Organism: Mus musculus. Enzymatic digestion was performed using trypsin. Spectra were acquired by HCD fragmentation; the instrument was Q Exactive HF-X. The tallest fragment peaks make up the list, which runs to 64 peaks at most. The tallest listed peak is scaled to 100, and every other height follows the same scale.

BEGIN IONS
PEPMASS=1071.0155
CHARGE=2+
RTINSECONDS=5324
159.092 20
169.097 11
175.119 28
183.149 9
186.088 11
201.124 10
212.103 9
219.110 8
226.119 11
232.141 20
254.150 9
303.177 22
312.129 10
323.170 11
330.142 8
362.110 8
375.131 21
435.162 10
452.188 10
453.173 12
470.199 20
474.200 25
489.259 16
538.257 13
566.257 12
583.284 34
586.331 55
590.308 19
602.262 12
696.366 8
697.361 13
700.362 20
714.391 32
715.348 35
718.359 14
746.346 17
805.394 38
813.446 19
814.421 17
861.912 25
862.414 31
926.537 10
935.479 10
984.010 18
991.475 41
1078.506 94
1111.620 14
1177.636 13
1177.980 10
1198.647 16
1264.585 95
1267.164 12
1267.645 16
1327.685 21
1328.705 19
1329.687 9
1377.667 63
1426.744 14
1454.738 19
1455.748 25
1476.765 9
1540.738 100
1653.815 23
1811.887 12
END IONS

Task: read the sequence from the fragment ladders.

The neutral mass calculated from the precursor m/z 1071.0155 and charge 2+ is 2140.016 Da.

y ions in order from the C-terminus, measured from water plus a proton (19.018):
y1 175.119: +156.101 = R
y2 232.141: +57.022 = G
y3 303.177: +71.036 = A
y4 489.259: +186.082 = W
y5 590.308: +101.049 = T
y6 718.359: +128.051 = Q
y7 805.394: +87.035 = S
y8 991.475: +186.081 = W
y9 1078.506: +87.031 = S
y10 1264.585: +186.079 = W
y11 1377.667: +113.082 = L/I
y12 1540.738: +163.071 = Y
y13 1653.815: +113.077 = L/I
y15 1811.887: +158.072 = possibly A + S, or G + T
The last y ion falls 329.14 short of MH+, which corresponds to a gap of unknown composition

Combined: [329.14 Da][158.072 Da]LYLWSWSQTWAGR. These steps give only the mass of each gap. L is written for L/I.

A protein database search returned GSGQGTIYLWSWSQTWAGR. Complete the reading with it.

GSGQ accounts for the 329.14 gap (calc. 329.134).
GT accounts for the 158.072 gap (calc. 158.069).
Peptide mass: 2140.013 Da (calculated).

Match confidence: confident, 99%
Fragment assignments: 175.119 is y1, 232.141 is y2, 303.177 is y3, 489.259 is y4, 590.308 is y5, 718.359 is y6, 805.394 is y7, 991.475 is y8, 1078.506 is y9, 1264.585 is y10, 1377.667 is y11, 1540.738 is y12, 1653.815 is y13, 1811.887 is y15, 330.142 is b4, 312.129 is b4-H2O, 470.199 is b6-H2O, 583.284 is b7-H2O, 746.346 is b8-H2O, 186.088 is int(GQ), 159.092 is immonium W